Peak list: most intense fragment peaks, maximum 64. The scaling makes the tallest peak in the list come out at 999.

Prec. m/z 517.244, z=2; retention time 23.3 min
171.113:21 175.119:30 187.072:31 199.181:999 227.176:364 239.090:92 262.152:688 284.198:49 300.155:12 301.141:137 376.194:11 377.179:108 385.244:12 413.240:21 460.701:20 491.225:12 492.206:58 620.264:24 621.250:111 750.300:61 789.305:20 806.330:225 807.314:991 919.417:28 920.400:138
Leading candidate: ILGEEDN(deam)SR
Est. probability: 99%
Formula: C41H68N12O19
Source protein: Serpin B8 (SERPINB8, P50452)
Position in protein: 18-26
Measured neutral mass: 1032.473 Da
Fragment assignments: 171.113 is internal LG; 175.119 is y1; 187.072 is internal GE; 199.181 is a2; 227.176 is b2; 262.152 is y2; 284.198 is b3; 300.155 is internal LGE; 377.179 is y3; 385.244 is a4; 413.240 is b4; 460.701 is y8^2; 492.206 is y4; 621.250 is y5; 750.300 is y6; 789.305 is y7-H2O; 807.314 is y7; 920.400 is y8

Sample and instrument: This one is from Homo sapiens. Digestion enzyme: trypsin. Frag. method: HCD.